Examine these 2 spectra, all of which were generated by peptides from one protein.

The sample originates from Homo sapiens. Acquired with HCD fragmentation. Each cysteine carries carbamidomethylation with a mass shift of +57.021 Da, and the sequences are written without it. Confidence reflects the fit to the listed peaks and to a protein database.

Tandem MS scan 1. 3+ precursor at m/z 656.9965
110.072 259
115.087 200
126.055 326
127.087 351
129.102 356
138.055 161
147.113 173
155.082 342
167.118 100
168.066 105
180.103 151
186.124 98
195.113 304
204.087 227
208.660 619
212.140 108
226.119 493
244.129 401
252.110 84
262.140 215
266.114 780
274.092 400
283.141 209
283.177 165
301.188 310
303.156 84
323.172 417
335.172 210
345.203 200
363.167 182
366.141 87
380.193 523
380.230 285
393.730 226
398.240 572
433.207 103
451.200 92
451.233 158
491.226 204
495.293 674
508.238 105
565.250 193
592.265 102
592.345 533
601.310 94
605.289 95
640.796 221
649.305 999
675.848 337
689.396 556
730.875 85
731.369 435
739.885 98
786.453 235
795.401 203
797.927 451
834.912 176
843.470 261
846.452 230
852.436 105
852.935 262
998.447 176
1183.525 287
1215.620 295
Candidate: [Gln->pyro-Glu]-QGPPQQGGHQQGPPPPPPGK (0.99)
Peaks accounted for:
m/z 110.07: Imm-H
m/z 127.09: GP-CO internal
m/z 129.10: y1-H2O
m/z 147.11: y1
m/z 155.08: GP internal
m/z 167.12: PP-CO internal
m/z 186.12: y2-H2O
m/z 195.11: PP internal
m/z 226.12: PQ internal
m/z 252.11: GGH internal
m/z 266.11: b3
m/z 283.14: QGP internal
m/z 283.18: y3-H2O
m/z 301.19: y3
m/z 323.17: PPQ internal
m/z 335.17: a4
m/z 345.20: y7²⁺
m/z 363.17: b4
m/z 380.19: GPPQ internal
m/z 380.23: y4-H2O
m/z 393.73: y8²⁺
m/z 398.24: y4
m/z 451.23: PPQQ internal
m/z 491.23: b5
m/z 495.29: y5
m/z 592.27: b12²⁺
m/z 592.35: y6
m/z 640.80: b13²⁺
m/z 675.85: y14²⁺
m/z 689.40: y7
m/z 731.37: y15-NH3²⁺
m/z 739.89: y15²⁺
m/z 786.45: y8
m/z 795.40: y16-NH3²⁺
m/z 843.47: y9
m/z 852.44: y17²⁺
m/z 998.45: b10
m/z 1183.53: b12

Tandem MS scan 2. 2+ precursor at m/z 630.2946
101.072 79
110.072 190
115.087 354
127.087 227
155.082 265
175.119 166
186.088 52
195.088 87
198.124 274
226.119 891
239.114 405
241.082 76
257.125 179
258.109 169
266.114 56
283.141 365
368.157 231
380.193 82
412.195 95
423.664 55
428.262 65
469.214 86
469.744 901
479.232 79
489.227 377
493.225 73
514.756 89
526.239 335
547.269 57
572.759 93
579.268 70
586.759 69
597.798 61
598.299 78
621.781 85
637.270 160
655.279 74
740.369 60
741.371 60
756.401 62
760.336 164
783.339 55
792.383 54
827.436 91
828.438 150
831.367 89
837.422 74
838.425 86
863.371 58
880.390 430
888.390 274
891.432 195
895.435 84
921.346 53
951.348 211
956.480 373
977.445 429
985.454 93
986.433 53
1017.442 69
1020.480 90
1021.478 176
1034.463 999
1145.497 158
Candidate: PQGPPQQ[Deamidated]GGHQQ (0.90); alternatively PQGPPQ[Deamidated]QGGHQQ (0.10)
Peaks accounted for, taking the likeliest candidate:
m/z 101.07: Imm-Q
m/z 110.07: Imm-H
m/z 127.09: GP-CO internal
m/z 155.08: GP internal
m/z 186.09: QG internal
m/z 195.09: GH internal
m/z 198.12: a2
m/z 226.12: b2
m/z 257.13: y2-H2O
m/z 258.11: y2-NH3
m/z 266.11: b3-NH3
m/z 283.14: b3
m/z 380.19: b4
m/z 412.20: y3
m/z 469.21: y4
m/z 489.23: y9²⁺
m/z 493.23: b10²⁺
m/z 526.24: y5
m/z 621.78: parent-NH3²⁺
m/z 655.28: y6
m/z 783.34: y7
m/z 831.37: b9-NH3
m/z 863.37: y8-NH3
m/z 880.39: y8
m/z 977.45: y9
m/z 985.45: b10
m/z 1017.44: y10-NH3
m/z 1034.46: y10
m/z 1145.50: y11-NH3

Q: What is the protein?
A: Salivary acidic proline-rich phosphoprotein 1/2 (PRH1, P02810).

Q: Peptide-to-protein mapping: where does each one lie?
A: PQGPPQQGGHQQ (125-136), QGPPQQGGHQQGPPPPPPGK (126-145).

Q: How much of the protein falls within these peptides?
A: 21/166 residues (13%).